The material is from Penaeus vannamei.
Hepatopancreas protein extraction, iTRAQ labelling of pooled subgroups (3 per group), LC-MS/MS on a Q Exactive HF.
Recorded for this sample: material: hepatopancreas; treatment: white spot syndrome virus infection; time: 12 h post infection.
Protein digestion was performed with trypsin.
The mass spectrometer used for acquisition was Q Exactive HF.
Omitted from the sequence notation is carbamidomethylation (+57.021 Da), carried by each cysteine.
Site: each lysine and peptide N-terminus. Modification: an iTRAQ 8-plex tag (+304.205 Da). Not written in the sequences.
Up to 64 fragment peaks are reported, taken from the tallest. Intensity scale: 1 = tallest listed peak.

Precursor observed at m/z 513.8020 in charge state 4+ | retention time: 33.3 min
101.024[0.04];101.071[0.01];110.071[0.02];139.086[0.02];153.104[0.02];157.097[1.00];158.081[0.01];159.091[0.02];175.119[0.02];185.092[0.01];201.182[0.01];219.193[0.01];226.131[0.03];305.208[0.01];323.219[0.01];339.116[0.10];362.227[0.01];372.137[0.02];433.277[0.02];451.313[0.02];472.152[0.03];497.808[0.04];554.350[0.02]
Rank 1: QKELVEAQETIR (confidence 90%)
Modifications: only the fixed ones
Formula: C75[13C]14H154N24[15N]2O28
Theoretical neutral mass: 2051.1836 Da
Intensity explained: 7%
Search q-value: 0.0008
Measured neutral mass: 2051.179 Da
Order not fixed by the main ion series: K2-E3, V5-I11
Ion assignments: 101.071: immonium Q, 175.119: y1, 433.277: b1, 497.808: b3++, 554.350: b4++